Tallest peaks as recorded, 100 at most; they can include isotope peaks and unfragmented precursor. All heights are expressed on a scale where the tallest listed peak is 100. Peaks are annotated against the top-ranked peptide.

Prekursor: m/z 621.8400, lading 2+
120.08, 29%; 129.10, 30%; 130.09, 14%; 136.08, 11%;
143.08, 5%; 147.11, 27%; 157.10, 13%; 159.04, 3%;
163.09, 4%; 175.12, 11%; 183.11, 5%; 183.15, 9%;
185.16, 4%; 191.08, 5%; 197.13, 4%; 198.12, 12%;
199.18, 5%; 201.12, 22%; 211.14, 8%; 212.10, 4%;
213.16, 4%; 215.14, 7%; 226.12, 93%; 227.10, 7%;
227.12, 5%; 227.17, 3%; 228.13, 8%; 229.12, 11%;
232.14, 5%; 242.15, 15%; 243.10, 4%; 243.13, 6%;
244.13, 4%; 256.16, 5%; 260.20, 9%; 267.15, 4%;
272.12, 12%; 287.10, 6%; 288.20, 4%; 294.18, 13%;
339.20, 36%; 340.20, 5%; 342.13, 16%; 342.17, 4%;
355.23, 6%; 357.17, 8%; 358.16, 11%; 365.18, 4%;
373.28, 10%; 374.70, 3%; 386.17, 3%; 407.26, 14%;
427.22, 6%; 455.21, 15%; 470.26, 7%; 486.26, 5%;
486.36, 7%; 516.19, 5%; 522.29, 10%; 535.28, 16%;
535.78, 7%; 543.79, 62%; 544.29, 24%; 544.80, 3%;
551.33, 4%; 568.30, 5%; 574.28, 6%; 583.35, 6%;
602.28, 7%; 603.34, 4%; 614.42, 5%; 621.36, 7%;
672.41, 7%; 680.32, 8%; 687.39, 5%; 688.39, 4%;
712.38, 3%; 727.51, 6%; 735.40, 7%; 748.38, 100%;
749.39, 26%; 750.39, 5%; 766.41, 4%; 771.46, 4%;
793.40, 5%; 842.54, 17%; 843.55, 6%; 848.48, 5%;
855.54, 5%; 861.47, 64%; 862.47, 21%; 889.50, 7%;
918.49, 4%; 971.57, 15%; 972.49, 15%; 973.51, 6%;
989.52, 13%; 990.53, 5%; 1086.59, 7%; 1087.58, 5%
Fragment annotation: 120.08 is imm. F | 129.10 is a1 | 130.09 is y1-NH3 | 147.11 is y1 | 157.10 is b1 | 183.15 is int(LP-CO) | 198.12 is int(PQ-CO) | 201.12 is int(DL-CO) | 211.14 is int(LP) | 226.12 is int(PQ) | 227.10 is int(PE) | 227.12 is int(PQ)+i | 229.12 is int(DL) | 242.15 is int(QL) | 294.18 is y2 | 339.20 is int(PQL) | 340.20 is int(PQL)+i | 342.13 is int(PED) | 358.16 is int(EDL) | 365.18 is b3-NH3 | 374.70 is y6^2 | 407.26 is y3 | 455.21 is int(LPED) | 486.26 is y8-H2O^2 | 522.29 is y4 | 535.28 is y9-NH3^2 | 535.78 is y9-NH3^2+i | 543.79 is y9^2 | 544.29 is y9^2+i | 544.80 is y9^2+2i | 602.28 is int(PEDLF) | 680.32 is int(PQLPED) | 748.38 is y6 | 749.39 is y6+i | 750.39 is y6+2i | 861.47 is y7 | 862.47 is y7+i | 972.49 is y8-NH3 | 989.52 is y8 | 990.53 is y8+i
Assignment: (carb)-IPQLPEDLFK - high, 99%
Molecular formula: C58H91N13O17
Calculated mass: 1241.6656 Da
Mass error: -0.1 ppm
Bonds covered: 8 of 9
Taxon: Homo sapiens
Observed mass: 1241.665 Da

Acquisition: The sample was sourced from Homo sapiens. Conditions of this sample: run type: fraction series; strain: HEK293; material: cells; dose: 1 mg peptide; fraction: 01. Peptides were generated by digestion with trypsin. Precursors were fragmented using HCD.